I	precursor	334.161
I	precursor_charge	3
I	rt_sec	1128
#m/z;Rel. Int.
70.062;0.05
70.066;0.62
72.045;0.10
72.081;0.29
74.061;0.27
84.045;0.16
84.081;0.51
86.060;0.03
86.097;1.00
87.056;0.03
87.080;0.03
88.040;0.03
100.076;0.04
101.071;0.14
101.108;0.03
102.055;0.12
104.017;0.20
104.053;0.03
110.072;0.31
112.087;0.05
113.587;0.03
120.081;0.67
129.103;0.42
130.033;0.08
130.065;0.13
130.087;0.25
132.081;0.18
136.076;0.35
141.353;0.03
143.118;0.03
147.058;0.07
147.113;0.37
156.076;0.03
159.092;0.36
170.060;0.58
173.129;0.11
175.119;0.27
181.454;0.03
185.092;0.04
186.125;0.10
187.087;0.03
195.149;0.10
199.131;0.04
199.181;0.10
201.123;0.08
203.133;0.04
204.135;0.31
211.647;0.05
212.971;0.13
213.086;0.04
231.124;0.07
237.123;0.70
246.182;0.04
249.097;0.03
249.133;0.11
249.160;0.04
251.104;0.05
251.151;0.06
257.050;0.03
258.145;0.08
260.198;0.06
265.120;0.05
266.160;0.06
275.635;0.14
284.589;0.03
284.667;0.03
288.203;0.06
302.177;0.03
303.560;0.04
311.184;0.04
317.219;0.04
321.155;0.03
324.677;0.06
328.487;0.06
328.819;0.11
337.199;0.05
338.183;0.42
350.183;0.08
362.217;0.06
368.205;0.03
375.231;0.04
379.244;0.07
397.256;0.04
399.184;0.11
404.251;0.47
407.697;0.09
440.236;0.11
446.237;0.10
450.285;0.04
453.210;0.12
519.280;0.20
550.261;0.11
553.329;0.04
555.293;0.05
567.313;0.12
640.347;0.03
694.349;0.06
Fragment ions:
m/z 147.113: y1 +K
m/z 74.061: y1++
m/z 260.198: y2 +L
m/z 397.256: y3 +H
m/z 199.131: y3++
m/z 640.347: y5 +NE
m/z 407.697: y6++ +C(pam)
m/z 129.103: y1-H2O
m/z 130.087: y1-NH3
m/z 399.184: y6-NH3++
m/z 328.487: precursor-NH3+++
m/z 84.045: imm. E-H2O
m/z 84.081: imm. K-NH3
m/z 86.097: imm. L/I
m/z 87.056: imm. N
m/z 101.108: imm. K
m/z 102.055: imm. E
m/z 110.072: imm. H
m/z 159.092: imm. W
Assignment: WC(pam)NEHLK
Assignment confidence: 0.95
Modifications: propionamide on C2 | Formula: C44H65N13O12S | Monoisotopic mass: 999.4596 Da | Matched intensity: 32% | Bonds covered: 5 of 6 | Order not fixed by the main ion series: N3-E4
Looks chimeric with: KHLAPDYR, 3+, precursor 333.85. Ions: y1 175.119, b2 266.160, y2 338.183, b3 379.244, b4 450.285, y3 453.210, y4 550.261

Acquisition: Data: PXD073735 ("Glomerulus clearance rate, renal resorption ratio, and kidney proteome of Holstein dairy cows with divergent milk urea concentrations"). This sample is of Bos taurus origin. Sample details: strain: German Holstein; material: kidney cortex and medulla; medium: total mixed ration, 15% crude protein. The sample was digested using trypsin. Run on Q Exactive HF.